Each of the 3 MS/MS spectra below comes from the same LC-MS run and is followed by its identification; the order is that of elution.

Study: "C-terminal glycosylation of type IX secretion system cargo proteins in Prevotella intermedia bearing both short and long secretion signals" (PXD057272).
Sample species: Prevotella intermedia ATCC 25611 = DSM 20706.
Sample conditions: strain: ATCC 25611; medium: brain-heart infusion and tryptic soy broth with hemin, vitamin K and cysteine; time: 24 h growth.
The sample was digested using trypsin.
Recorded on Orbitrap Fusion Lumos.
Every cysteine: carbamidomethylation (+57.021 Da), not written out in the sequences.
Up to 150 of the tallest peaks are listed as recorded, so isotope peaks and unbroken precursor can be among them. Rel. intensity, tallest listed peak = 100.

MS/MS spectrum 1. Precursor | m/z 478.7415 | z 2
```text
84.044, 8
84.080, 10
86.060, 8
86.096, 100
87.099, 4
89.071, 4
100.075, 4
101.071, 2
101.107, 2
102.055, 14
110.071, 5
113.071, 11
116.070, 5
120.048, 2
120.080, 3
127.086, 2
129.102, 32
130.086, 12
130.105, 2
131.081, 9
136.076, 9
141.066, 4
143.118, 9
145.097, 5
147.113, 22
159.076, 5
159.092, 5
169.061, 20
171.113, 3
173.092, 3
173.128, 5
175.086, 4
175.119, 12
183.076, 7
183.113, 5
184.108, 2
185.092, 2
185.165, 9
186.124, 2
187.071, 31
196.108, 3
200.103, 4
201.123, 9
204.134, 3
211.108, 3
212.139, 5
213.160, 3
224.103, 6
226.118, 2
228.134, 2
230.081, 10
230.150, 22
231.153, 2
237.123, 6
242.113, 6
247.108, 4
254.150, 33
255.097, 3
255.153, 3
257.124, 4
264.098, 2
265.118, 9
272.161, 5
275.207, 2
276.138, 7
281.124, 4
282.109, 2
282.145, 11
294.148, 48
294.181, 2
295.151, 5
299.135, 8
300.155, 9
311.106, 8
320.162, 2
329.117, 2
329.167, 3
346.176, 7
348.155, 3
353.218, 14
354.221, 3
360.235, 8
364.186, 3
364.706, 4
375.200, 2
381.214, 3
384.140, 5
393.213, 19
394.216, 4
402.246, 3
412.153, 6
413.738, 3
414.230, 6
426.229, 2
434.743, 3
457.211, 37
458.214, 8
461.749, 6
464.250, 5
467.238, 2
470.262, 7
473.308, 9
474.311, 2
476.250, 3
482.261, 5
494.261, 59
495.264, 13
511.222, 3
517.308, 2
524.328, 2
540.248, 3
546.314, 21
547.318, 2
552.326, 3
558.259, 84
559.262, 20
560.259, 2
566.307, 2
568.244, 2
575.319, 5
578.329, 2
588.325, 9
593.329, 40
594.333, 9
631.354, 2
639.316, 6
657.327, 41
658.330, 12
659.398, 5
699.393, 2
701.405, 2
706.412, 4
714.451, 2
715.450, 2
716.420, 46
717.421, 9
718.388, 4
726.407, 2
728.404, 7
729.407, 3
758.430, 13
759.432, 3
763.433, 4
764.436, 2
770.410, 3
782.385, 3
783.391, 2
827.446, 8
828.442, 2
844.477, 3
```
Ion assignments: 147.113 y1, 294.148 y2, 457.211 y3, 558.259 y4, 657.327 y5, 329.167 y5++, 770.410 y6, 187.071 b2, 300.155 b3, 129.102 y1-H2O, 130.086 y1-NH3, 230.150 y2-CH4SO, 276.138 y2-H2O, 393.213 y3-CH4SO, 494.261 y4-CH4SO, 540.248 y4-H2O, 593.329 y5-CH4SO, 639.316 y5-H2O, 320.162 y5-H2O++, 706.412 y6-CH4SO, 763.433 y7-CH4SO, 169.061 b2-H2O, 282.145 b3-H2O, 381.214 b4-H2O, 482.261 b5-H2O, 102.055 a1, 159.076 a2, 272.161 a3, 143.118 int(GI-CO), 171.113 int(GI), 173.128 int(VT-CO), 183.113 int(VT-H2O), 185.165 int(IV-CO), 201.123 int(VT), 213.160 int(IV), 237.123 int(TY-CO), 247.108 int(TY-H2O), 265.118 int(TY), 311.106 int(YM[Oxidation]), 346.176 int(VTY-H2O), 364.186 int(VTY), 412.153 int(TYM[Oxidation]), 511.222 int(VTYM[Oxidation]), 84.044 E-H2O immonium, 84.080 K-NH3 immonium, 86.096 L/I immonium, 101.107 K immonium, 136.076 Y immonium, 87.099 L/I immonium 13C, 130.105 y1-H2O 13C, 231.153 y2-CH4SO 13C, 295.151 y2 13C, 394.216 y3-CH4SO 13C, 458.214 y3 13C, 495.264 y4-CH4SO 13C, 559.262 y4 13C, 594.333 y5-CH4SO 13C, 658.330 y5 13C, 764.436 y7-CH4SO 13C
Candidate: EGIVTYM[Oxidation]K
Confidence: 0.99

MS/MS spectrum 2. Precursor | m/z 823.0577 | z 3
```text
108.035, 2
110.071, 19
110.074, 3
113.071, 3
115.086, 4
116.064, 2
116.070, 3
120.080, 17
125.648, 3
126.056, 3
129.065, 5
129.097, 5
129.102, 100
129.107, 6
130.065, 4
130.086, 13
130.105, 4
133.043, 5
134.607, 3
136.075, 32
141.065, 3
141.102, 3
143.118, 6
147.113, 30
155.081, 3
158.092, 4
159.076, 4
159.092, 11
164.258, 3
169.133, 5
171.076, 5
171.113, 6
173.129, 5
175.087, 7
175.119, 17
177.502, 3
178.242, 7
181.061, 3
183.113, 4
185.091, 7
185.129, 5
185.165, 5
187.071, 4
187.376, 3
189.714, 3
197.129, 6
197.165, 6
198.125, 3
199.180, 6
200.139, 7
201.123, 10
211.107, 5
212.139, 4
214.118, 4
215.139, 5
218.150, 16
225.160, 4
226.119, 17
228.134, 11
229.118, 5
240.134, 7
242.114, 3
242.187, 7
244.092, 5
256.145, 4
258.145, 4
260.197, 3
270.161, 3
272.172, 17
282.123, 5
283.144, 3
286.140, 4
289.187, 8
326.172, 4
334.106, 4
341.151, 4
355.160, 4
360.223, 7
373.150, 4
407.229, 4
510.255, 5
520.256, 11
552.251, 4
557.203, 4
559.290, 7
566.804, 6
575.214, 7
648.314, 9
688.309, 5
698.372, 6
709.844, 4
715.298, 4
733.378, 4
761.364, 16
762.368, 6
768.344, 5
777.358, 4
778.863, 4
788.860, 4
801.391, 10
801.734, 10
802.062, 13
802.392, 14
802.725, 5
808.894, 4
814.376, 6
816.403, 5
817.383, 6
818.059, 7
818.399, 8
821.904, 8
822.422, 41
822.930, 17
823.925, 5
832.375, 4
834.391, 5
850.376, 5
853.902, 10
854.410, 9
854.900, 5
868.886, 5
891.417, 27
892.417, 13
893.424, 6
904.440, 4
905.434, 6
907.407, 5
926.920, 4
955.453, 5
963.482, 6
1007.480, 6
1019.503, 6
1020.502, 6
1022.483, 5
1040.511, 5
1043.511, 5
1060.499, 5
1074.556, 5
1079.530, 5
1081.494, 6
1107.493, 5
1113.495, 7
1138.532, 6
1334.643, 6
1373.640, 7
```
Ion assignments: 147.113 y1, 218.150 y2, 289.187 y3, 360.223 y4, 520.256 y5, 648.314 y6, 834.391 y7, 891.417 y8, 1019.503 y9, 510.255 y9++, 566.804 y10++, 1334.643 y12, 853.902 y15++, 1113.495 y19++, 242.187 b2, 761.364 b6, 817.383 b14++, 129.102 y1-H2O, 130.086 y1-NH3, 200.139 y2-H2O, 201.123 y2-NH3, 821.904 y15-CH4SO++, 225.160 b2-NH3, 141.102 b3-H2O++, 1081.494 b18-NH3++, 214.118 int(AAA), 334.106 int(GM[Oxidation]E), 373.150 int(PQM[Oxidation]), 575.214 int(PQM[Oxidation]SD), 133.043 C(cam) immonium, 159.092 W immonium, 762.368 b6 13C, 854.410 y15++ 13C, 892.417 y8 13C, 893.424 y8 13C2, 1020.502 y9 13C
Candidate: KLGM[Oxidation]EWPQM[Oxidation]SDLKGWQCAAAK
Confidence: 0.98

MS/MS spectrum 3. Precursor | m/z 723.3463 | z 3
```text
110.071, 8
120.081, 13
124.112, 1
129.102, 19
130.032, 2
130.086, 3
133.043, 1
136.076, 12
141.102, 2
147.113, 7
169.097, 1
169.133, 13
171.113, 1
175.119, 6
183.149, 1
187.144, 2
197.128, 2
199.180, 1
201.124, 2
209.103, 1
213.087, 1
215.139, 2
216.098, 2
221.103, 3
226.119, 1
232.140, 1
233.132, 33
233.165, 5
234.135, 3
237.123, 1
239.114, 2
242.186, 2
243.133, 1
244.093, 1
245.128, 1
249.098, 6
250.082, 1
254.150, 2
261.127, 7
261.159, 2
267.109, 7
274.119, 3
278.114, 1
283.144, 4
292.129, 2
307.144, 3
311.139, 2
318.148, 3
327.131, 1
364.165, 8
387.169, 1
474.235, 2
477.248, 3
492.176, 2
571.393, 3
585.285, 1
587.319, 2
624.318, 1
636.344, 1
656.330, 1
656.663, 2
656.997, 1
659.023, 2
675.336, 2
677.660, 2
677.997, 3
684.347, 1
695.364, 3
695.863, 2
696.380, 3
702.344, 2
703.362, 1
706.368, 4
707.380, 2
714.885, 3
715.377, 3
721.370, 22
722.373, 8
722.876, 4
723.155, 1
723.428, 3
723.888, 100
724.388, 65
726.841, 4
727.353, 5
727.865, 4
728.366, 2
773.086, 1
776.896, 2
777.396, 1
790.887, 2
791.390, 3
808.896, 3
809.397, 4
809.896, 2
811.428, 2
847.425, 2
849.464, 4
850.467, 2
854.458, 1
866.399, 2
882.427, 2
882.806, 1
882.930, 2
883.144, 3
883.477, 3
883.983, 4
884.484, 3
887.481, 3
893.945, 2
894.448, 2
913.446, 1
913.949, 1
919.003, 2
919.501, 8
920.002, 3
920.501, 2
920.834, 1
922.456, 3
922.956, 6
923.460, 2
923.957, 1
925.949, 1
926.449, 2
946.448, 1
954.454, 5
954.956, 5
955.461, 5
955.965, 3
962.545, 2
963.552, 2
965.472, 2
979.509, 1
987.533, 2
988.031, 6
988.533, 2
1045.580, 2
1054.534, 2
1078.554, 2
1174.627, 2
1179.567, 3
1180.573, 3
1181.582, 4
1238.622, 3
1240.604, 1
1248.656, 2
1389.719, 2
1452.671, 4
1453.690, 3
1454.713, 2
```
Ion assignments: 147.113 y1, 307.144 y2, 364.165 y3, 477.248 y4, 624.318 y5, 721.370 y6, 849.464 y7, 962.545 y8, 1238.622 y10, 808.896 y13++, 882.427 y14++, 925.949 y15++, 954.454 y16++, 261.127 b2, 318.148 b3, 129.102 y1-H2O, 130.086 y1-NH3, 1045.580 y9-CH4SO, 1174.627 y10-CH4SO, 675.336 y11-NH3++, 1389.719 y12-CH4SO, 776.896 y13-CH4SO++, 893.945 y15-CH4SO++, 922.456 y16-CH4SO++, 197.128 b2-CH4SO, 254.150 b3-CH4SO, 387.169 b4-H2O, 866.399 b8-CH4SO, 233.132 a2, 274.119 int(GSF-H2O), 292.129 int(GSF), 492.176 int(SQEM[Oxidation]), 120.081 F immonium, 133.043 C(cam) immonium, 136.076 Y immonium, 234.135 a2 13C, 722.373 y6 13C, 777.396 y13-CH4SO++ 13C, 809.397 y13++ 13C, 809.896 y13++ 13C2, 850.467 y7 13C, 882.930 y14++ 13C, 894.448 y15-CH4SO++ 13C, 922.956 y16-CH4SO++ 13C, 923.460 y16-CH4SO++ 13C2, 923.957 y16-CH4SO++ 13C3, 926.449 y15++ 13C, 954.956 y16++ 13C, 955.461 y16++ 13C2, 955.965 y16++ 13C3, 963.552 y8 13C
Candidate: M[Oxidation]IGSFYSQEM[Oxidation]LKPFIGCK
Confidence: 0.99
Probable second peptide in the scan: FITDIKPDADAEFAKFEGR/3 at m/z 724.03, with 175.119 y1, 232.140 y2, 261.159 b2, 636.344 y5, 707.380 y6, 1054.534 y9, 1452.671 y13